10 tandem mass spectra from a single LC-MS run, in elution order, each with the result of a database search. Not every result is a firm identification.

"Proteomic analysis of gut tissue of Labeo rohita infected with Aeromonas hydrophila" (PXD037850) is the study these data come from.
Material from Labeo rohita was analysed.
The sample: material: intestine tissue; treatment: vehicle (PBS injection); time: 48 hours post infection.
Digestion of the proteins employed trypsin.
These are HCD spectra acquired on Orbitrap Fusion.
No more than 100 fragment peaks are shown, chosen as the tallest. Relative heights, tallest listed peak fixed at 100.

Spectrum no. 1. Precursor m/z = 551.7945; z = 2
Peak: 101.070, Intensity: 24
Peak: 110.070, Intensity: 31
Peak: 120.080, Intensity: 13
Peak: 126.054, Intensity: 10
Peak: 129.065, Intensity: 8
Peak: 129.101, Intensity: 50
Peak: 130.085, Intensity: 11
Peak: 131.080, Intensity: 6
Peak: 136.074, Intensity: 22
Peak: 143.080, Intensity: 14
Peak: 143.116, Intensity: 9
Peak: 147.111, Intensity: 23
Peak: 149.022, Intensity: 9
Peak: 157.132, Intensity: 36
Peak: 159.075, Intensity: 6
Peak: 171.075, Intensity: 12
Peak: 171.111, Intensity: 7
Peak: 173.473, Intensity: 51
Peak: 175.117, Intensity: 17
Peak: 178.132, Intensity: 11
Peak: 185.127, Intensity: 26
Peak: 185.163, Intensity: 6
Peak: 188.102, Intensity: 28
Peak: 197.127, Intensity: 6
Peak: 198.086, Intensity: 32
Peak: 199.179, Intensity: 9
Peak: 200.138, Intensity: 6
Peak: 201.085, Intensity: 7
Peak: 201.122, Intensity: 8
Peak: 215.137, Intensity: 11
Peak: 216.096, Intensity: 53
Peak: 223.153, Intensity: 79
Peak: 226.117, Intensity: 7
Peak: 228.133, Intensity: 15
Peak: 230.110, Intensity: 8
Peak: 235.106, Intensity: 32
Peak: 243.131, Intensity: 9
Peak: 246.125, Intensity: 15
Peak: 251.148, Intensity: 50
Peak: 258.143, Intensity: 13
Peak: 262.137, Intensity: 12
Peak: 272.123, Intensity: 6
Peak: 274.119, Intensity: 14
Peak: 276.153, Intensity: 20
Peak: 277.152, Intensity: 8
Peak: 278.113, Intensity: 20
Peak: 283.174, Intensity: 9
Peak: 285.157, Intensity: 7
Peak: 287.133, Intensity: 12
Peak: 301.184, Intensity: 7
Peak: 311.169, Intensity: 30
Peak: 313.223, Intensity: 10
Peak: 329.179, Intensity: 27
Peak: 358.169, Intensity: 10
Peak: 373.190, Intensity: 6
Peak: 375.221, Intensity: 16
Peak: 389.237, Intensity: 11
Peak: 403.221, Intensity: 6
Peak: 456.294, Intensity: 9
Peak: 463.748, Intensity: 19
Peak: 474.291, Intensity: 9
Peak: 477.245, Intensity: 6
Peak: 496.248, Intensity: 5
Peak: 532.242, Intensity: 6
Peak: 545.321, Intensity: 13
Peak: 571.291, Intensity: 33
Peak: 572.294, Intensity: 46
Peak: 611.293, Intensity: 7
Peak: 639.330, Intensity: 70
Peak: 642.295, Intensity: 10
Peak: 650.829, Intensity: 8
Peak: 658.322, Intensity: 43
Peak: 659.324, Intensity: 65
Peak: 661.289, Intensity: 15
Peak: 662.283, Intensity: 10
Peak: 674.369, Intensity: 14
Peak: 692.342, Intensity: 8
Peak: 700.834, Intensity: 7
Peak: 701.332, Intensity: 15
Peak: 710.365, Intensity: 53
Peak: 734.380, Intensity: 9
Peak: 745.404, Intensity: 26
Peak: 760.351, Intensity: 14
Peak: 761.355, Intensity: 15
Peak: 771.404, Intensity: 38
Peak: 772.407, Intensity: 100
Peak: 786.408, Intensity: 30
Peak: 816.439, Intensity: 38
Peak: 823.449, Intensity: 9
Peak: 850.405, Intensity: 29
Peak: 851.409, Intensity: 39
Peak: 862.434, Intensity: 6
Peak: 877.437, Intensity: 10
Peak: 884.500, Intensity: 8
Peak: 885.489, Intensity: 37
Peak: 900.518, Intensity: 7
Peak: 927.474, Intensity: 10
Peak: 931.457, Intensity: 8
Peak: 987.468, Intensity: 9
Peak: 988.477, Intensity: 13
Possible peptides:
1. ASQAAEAVLDK [0.90]
Peak identities: immonium Q = 101.07, y1-H2O = 129.10, y1-NH3 = 130.09, a2 = 131.08, y1 = 147.11, b2 = 159.08, y2 = 262.14, b3 = 287.13, b4 = 358.17, y3 = 375.22, y9-H2O^2 = 463.75, y4 = 474.29, y5 = 545.32, y6 = 674.37, y7 = 745.40, y8 = 816.44, y9-NH3 = 927.47

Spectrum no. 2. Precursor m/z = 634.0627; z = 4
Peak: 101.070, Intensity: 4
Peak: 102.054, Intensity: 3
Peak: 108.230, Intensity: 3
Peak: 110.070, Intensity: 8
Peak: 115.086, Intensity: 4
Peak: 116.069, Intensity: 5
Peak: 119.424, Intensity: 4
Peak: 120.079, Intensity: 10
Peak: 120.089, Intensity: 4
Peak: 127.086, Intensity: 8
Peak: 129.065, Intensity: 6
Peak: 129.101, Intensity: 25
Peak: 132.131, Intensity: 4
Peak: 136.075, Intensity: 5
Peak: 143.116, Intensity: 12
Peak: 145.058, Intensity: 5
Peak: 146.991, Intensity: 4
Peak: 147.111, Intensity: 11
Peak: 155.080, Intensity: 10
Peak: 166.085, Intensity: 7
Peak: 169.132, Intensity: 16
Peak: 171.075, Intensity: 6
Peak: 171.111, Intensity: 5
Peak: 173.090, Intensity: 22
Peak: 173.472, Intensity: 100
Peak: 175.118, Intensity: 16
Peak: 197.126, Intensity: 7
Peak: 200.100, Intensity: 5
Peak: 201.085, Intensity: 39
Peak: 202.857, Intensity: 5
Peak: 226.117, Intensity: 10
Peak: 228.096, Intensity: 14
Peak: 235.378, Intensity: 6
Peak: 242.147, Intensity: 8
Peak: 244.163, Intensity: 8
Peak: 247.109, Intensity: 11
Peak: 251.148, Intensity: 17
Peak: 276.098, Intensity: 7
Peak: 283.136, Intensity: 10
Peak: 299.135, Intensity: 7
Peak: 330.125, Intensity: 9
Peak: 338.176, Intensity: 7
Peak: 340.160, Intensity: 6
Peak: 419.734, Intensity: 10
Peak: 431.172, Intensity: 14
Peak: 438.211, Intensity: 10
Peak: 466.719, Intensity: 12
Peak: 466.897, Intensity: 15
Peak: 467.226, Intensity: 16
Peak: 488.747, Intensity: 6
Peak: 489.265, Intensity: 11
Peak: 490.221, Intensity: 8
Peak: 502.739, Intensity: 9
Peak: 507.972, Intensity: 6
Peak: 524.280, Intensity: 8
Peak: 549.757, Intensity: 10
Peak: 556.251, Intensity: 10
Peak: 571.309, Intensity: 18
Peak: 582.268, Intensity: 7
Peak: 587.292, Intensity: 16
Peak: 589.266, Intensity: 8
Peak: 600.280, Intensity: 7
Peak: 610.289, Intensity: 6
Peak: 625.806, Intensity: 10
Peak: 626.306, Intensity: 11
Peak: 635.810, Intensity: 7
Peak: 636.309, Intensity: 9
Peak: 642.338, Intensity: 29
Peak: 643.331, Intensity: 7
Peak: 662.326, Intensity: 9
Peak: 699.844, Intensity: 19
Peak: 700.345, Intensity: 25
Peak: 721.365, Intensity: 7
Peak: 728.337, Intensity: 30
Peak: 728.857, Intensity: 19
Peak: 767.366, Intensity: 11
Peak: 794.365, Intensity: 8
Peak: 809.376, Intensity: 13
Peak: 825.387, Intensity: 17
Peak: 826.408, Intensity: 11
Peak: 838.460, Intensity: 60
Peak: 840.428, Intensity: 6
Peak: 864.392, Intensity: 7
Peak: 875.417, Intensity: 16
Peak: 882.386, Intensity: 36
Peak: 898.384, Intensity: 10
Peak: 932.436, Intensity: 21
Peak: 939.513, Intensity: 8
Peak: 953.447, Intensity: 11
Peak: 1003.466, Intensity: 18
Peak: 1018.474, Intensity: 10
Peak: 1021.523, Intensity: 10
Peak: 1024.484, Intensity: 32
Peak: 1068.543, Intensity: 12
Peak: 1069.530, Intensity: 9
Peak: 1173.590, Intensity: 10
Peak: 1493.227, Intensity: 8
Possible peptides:
1. GDAGPKGEP(ox)GPVGPQGLAGP(ox)SGEEGKR [0.35]
Peak identities: immonium Q = 101.07, immonium E = 102.05, a2 = 145.06, y1 = 175.12, internal AGP = 226.12, internal GLA = 242.15, b7-H2O^2 = 283.14, y6^2 = 338.18, internal GPQG = 340.16, y8^2 = 438.21, y9^2 = 466.72, y14^3 = 466.90, y4 = 489.27, b11^2 = 490.22, internal PQGLAG = 524.28, y12^2 = 587.29, y14^2 = 699.84, b16-H2O^2 = 700.35, b9 = 825.39, y17^2 = 826.41, b10-H2O = 864.39, y8 = 875.42, b10 = 882.39, y9 = 932.44, y10 = 1003.47, y22^2 = 1068.54, y12 = 1173.59

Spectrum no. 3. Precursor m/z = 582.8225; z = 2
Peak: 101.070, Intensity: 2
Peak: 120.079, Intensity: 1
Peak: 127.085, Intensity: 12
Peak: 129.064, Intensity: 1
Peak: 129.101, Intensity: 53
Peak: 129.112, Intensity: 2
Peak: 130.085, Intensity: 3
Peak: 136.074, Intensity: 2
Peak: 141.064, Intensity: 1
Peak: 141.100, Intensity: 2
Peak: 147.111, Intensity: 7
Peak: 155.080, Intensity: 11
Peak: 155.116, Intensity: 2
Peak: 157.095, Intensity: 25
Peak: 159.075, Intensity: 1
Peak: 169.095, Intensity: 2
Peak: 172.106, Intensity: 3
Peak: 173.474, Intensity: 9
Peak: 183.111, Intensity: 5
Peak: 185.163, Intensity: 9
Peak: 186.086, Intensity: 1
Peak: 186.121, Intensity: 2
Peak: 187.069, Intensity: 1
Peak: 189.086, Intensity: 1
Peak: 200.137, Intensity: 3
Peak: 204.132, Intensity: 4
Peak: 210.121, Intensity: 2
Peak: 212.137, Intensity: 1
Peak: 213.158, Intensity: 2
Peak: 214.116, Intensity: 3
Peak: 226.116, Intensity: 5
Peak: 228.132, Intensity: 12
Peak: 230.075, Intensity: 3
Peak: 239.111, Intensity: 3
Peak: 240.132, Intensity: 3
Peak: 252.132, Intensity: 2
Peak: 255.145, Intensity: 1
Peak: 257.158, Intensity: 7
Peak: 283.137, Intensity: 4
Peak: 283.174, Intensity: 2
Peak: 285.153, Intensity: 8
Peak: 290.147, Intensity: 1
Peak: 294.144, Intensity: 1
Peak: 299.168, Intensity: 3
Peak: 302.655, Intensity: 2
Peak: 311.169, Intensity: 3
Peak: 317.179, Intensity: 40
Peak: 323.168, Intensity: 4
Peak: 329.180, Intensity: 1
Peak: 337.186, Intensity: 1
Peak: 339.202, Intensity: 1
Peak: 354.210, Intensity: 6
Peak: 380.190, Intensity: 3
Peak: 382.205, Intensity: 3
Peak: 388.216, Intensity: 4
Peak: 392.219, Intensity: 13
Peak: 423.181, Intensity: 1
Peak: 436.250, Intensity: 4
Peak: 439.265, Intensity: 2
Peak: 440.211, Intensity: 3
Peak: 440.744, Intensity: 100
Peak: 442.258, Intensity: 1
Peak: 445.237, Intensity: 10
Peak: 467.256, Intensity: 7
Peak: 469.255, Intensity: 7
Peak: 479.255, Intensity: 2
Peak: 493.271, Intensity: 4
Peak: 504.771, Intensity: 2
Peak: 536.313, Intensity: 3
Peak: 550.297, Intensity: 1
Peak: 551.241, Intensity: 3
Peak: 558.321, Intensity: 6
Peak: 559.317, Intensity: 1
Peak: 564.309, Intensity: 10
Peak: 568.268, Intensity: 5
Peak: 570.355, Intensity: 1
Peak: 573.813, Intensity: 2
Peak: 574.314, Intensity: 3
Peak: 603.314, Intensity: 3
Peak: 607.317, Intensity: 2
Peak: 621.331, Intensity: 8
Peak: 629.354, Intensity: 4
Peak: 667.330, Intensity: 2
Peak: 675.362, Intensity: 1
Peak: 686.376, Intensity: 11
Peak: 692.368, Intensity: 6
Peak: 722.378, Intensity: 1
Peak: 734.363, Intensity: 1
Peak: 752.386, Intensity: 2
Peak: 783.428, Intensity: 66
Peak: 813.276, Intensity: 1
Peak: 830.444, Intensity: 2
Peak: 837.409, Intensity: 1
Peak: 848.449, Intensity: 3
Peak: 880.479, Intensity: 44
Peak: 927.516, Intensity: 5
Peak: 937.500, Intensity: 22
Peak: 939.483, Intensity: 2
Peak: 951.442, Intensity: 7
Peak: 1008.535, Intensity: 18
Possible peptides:
1. GVAGPPGALGAP(ox)GK [0.90]
Peak identities: internal AG-CO = 101.07, internal GP-CO = 127.09, internal AG = 129.06, a2 = 129.10, y1-NH3 = 130.09, y1 = 147.11, internal GP = 155.08, b2 = 157.10, y2-H2O = 186.12, a3 = 200.14, y2 = 204.13, b3-H2O = 210.12, internal AGP = 226.12, b3 = 228.13, internal GPP = 252.13, a4 = 257.16, b4 = 285.15, y3-H2O = 299.17, y3 = 317.18, internal AGPP = 323.17, internal PGAL = 339.20, a5 = 354.21, b5 = 382.21, y4 = 388.22, y9^2 = 392.22, internal PPGAL = 436.25, y10^2 = 440.74, y5 = 445.24, internal PGALGA = 467.26, y11^2 = 469.26, b6 = 479.26, internal PPGALG = 493.27, y12^2 = 504.77, y6 = 558.32, precursor-H2O^2 = 573.81, b8 = 607.32, y7 = 629.35, y8 = 686.38, y9 = 783.43, b11-H2O = 830.44, b11 = 848.45, y10 = 880.48, y11 = 937.50, y12 = 1008.54

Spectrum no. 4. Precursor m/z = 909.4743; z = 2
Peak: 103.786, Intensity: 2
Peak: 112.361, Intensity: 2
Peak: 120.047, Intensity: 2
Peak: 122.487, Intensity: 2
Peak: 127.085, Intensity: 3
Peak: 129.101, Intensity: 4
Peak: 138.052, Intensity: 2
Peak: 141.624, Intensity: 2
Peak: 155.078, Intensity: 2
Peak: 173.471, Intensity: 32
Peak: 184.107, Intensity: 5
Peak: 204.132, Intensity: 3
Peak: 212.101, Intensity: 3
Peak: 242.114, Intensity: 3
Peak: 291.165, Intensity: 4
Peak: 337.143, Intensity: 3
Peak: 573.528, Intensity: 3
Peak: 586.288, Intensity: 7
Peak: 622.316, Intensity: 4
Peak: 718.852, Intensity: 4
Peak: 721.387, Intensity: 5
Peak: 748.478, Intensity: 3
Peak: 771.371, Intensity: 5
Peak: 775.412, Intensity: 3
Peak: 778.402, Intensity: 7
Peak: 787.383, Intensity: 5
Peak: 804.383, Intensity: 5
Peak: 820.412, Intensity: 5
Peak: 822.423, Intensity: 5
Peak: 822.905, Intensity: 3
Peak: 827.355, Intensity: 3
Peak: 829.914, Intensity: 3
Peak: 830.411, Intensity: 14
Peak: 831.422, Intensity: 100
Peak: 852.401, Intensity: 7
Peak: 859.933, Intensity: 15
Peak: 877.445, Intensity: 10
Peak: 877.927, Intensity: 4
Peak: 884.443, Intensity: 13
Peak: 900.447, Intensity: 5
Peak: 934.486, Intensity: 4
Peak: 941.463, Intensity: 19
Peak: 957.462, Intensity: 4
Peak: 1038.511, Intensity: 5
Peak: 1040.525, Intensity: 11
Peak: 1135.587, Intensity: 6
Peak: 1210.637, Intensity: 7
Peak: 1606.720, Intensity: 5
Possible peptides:
1. VGP(ox)P(ox)GPAGIVGPP(ox)GPTGASGK [0.15]
2. VGPP(ox)GP(ox)AGIVGPP(ox)GPTGASGK [0.15]
Peak identities, assuming the first: a2 = 129.10, y2 = 204.13, y3 = 291.17, b9 = 778.40, y9 = 787.38, y19-H2O^2 = 822.42, y19-NH3^2 = 822.91, y19^2 = 831.42, y20^2 = 859.93, y10 = 884.44, precursor-H2O^2 = 900.45, b11 = 934.49, y11 = 941.46, y12 = 1040.53, y13-H2O = 1135.59, y14 = 1210.64

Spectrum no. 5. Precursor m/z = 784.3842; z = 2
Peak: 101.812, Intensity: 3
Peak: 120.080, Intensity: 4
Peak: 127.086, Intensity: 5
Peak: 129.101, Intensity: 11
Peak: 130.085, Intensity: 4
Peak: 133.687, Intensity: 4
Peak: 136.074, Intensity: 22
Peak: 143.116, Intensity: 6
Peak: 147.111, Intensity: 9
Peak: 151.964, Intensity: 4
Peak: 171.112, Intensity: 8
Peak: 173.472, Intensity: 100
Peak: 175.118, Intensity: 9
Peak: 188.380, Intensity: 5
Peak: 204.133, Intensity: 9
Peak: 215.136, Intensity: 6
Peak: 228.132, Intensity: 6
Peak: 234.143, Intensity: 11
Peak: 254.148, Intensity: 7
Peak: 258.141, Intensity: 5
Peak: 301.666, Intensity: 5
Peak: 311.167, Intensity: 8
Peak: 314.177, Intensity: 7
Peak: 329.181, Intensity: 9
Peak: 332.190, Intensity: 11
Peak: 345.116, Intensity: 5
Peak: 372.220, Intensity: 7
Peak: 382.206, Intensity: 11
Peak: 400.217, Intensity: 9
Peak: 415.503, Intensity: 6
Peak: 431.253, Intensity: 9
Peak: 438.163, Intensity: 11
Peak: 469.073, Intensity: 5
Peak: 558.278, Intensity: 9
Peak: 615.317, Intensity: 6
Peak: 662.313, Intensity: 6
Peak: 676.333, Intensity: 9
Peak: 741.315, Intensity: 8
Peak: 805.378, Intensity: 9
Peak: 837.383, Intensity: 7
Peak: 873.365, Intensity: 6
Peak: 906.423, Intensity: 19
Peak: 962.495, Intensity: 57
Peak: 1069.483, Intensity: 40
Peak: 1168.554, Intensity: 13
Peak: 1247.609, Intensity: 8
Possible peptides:
1. ASLGAVYTEGGMVQGK [0.90]
Peak identities: y1-H2O = 129.10, y1-NH3 = 130.09, immonium Y = 136.07, y1 = 147.11, y2 = 204.13, internal GAV = 228.13, b3-H2O = 254.15, internal SLG = 258.14, b4-H2O = 311.17, y3-H2O = 314.18, b4 = 329.18, y3 = 332.19, a5 = 372.22, b5-H2O = 382.21, b5 = 400.22, y4 = 431.25, y7 = 676.33, y8 = 805.38, y9 = 906.42, y10 = 1069.48, y11 = 1168.55

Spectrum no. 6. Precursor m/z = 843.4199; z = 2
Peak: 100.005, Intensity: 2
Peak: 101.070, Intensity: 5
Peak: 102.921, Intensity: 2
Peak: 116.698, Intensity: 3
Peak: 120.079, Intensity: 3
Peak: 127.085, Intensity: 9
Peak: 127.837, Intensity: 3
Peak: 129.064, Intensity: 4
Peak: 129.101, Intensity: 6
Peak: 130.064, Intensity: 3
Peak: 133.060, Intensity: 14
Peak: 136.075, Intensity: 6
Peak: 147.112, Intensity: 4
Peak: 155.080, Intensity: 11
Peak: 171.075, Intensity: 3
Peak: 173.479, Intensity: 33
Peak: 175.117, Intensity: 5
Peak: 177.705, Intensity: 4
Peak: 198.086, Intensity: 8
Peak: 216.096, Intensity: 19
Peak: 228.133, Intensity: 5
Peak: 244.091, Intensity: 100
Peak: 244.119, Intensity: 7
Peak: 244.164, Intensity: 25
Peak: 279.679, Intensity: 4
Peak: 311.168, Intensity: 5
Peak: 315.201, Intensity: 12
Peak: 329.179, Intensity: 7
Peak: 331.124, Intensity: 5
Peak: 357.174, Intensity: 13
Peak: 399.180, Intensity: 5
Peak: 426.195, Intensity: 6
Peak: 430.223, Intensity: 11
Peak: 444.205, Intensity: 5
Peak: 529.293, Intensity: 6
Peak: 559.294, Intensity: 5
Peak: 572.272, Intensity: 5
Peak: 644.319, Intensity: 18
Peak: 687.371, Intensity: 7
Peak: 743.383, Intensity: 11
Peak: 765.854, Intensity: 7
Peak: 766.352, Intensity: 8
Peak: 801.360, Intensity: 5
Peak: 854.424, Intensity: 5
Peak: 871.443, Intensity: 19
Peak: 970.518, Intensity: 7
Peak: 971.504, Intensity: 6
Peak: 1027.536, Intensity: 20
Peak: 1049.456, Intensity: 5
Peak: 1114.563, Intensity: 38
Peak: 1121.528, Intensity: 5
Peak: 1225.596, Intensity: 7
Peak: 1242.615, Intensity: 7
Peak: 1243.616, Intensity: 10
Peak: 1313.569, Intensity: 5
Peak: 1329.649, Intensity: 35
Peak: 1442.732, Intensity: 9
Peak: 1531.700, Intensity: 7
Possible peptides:
1. N(deam)QISQSGVQVDVDAPK [0.90]
2. NQ(deam)ISQSGVQVDVDAPK [0.10]
Peak identities, assuming the first: immonium Q = 101.07, y1-H2O = 129.10, y1 = 147.11, a2 = 216.10, internal VQ = 228.13, b2 = 244.09, y2 = 244.16, y3 = 315.20, a3 = 329.18, b3 = 357.17, b4-H2O = 426.20, y4 = 430.22, b4 = 444.21, y5 = 529.29, y6 = 644.32, y7 = 743.38, y8-NH3 = 854.42, y8 = 871.44, y9 = 970.52, y10 = 1027.54, y11 = 1114.56, y12-NH3 = 1225.60, y12 = 1242.62, y12 M+1 = 1243.62, y13 = 1329.65, y14 = 1442.73

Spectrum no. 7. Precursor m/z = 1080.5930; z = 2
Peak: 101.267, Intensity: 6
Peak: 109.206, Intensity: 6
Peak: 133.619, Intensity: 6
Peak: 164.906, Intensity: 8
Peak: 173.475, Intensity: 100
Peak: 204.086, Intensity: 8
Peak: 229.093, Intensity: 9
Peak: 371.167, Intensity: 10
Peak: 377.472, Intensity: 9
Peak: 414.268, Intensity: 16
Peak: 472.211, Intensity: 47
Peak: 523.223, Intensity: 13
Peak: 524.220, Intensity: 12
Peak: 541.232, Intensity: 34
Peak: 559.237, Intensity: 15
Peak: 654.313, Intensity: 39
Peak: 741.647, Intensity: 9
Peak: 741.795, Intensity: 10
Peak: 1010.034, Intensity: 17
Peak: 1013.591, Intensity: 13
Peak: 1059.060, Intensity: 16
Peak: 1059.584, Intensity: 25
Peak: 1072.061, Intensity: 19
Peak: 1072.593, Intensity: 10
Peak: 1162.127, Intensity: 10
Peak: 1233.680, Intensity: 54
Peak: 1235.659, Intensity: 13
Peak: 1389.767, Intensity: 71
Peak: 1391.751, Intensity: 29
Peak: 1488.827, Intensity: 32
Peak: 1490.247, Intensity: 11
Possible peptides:
1. (carb)-VNNTSLVGVGYTQTLRPGIK [0.40]
Peak identities: b3 = 371.17, y4 = 414.27, b4 = 472.21, b5-H2O = 541.23, b5 = 559.24, b6-H2O = 654.31, y9 = 1013.59, precursor-NH3^2 = 1072.06, y11 = 1233.68, y13 = 1389.77, y14 = 1488.83

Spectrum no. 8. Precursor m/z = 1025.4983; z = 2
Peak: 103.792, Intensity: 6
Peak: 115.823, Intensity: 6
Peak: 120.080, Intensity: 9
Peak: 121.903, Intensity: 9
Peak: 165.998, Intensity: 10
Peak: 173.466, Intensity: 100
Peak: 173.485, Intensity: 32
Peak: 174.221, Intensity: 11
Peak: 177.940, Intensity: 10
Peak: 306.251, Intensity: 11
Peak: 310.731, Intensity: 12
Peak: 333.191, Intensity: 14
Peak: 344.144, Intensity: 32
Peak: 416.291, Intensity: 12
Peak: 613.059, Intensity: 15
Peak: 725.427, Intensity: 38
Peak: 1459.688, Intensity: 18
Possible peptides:
1. VDEVFSSSETENPPVVWK with an M+1 precursor [0.60]
Peak identities: immonium F = 120.08, y2 = 333.19, b3 = 344.14, y6 = 725.43, y13 = 1459.69

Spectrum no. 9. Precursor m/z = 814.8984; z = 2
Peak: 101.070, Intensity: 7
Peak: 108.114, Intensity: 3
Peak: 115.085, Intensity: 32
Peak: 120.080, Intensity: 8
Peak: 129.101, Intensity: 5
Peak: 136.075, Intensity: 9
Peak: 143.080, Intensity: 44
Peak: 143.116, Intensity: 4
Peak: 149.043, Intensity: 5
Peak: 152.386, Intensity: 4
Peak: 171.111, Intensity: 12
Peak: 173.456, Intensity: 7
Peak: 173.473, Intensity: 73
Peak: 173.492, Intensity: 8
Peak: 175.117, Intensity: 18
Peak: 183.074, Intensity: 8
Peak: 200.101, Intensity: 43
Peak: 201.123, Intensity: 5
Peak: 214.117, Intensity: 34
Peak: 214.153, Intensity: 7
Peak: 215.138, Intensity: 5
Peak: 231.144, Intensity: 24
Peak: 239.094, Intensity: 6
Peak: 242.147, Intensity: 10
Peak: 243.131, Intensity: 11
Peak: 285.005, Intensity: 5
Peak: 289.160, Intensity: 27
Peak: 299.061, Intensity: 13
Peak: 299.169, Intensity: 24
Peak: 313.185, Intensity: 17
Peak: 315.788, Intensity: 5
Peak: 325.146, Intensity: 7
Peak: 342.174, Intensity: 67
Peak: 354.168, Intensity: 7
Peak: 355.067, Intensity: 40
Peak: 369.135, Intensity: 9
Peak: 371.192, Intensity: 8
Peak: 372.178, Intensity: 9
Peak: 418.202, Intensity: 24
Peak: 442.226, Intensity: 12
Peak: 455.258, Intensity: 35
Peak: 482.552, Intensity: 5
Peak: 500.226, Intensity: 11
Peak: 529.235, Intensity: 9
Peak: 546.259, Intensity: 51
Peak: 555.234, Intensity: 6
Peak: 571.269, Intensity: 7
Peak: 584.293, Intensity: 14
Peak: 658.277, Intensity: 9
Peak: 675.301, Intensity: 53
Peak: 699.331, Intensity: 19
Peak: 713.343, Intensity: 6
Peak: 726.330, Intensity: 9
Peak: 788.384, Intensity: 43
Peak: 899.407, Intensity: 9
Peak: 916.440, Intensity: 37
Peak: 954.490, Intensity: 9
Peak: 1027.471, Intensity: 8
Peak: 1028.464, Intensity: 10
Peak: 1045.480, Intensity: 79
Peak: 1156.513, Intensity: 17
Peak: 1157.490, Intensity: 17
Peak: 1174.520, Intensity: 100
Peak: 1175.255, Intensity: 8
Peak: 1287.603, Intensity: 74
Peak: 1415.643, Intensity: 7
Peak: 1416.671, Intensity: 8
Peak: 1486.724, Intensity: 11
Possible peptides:
1. (carb)-VAQLEEQLEQENR [0.90]
Peak identities: immonium Q = 101.07, a1 = 115.09, b1 = 143.08, y1 = 175.12, internal AQ = 200.10, b2 = 214.12, internal QL-CO = 214.15, internal LE-CO = 215.14, internal QL = 242.15, internal LE = 243.13, y2 = 289.16, internal AQL = 313.19, b3-NH3 = 325.15, b3 = 342.17, internal QLE = 371.19, y3 = 418.20, internal AQLE = 442.23, b4 = 455.26, y4-NH3 = 529.24, y4 = 546.26, b5 = 584.29, y5-NH3 = 658.28, y5 = 675.30, y11-H2O^2 = 699.33, b6 = 713.34, y6 = 788.38, y7-NH3 = 899.41, y7 = 916.44, b8 = 954.49, y8-H2O = 1027.47, y8-NH3 = 1028.46, y8 = 1045.48, y9-H2O = 1156.51, y9-NH3 = 1157.49, y9 = 1174.52, y10 = 1287.60

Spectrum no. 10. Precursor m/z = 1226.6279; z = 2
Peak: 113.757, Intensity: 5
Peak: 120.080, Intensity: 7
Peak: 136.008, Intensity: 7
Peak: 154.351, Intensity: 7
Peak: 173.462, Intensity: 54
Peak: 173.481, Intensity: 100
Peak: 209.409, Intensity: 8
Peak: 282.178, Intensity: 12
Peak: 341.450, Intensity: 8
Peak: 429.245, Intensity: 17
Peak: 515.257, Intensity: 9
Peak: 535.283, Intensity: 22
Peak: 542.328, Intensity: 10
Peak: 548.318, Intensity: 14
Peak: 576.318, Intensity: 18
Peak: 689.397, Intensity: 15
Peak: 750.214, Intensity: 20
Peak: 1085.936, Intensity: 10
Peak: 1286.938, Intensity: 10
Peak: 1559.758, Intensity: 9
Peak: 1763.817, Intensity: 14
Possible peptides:
1. FPLAFIPEMNC(cam)QILELPYAGK with an M+1 precursor [0.55]
Peak identities: immonium F = 120.08, b4 = 429.25, y5 = 535.28, b5 = 576.32, b6 = 689.40